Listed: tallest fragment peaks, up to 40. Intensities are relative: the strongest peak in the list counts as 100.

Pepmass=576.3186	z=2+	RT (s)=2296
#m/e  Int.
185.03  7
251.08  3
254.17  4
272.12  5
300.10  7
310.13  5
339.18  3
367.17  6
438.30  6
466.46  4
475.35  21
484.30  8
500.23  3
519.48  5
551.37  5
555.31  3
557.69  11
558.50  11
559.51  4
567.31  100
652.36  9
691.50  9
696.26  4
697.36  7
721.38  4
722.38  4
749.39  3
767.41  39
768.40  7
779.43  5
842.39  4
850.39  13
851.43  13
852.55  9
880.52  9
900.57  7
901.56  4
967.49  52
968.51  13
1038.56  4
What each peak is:
  310.13 y2 +YK
  438.30 y3 +Q
  551.37 y4 +I
  652.36 y5 +T
  767.41 y6 +D
  880.52 y7 +I
  967.49 y8 +S
  484.30 y8²⁺
  1038.56 y9 +A
  185.03 b2 +LA
  272.12 b3 +S
  500.23 b5 +ID
  842.39 b8 +TIQ
  749.39 y6-H2O
  475.35 y8-H2O²⁺
  254.17 b3-H2O
  367.17 b4-H2O
  697.36 b7-NH3
  567.31 prec-H2O²⁺
  768.40 y6+i
  968.51 y8+i
Peptide call: LASIDTIQYK
P(correct): 0.99
Modifications: none | Molecular formula: C52H86N12O17 | Theoretical neutral mass: 1150.6234 Da | Precursor mass error: -0.6 ppm | Bond coverage: 8 of 9 | Measured neutral mass: 1150.623 Da | Residues whose order the peaks leave open: Y9-K10

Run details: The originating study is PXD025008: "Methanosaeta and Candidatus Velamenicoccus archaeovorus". Metaproteomics of a methanogenic limonene-degrading enrichment culture containing Methanosaeta and the Omnitrophica (OP3) epibiont Candidatus Velamenicoccus archaeovorus, to study its predatory metabolism. Two replicate cultures were split by differential centrifugation into three cell fractions (10kS cells, 100S aggregates, 100S cells), each separated by SDS-PAGE into 10 gel slices. Experimental condition: run type: fraction series; organism: Methanosaeta and Candidatus Velamenicoccus archaeovorus (enrichment culture); material: cells; medium: methanogenic medium with limonene as carbon source; extract: 10 000 S pellet (10kS cells); fraction: gel slice 10. The digesting enzyme was trypsin. The peptide ions were fragmented by CID; the mass spectrometer was LTQ Orbitrap Velos. Low-resolution MS/MS; allow 0.5 m/z on fragment masses.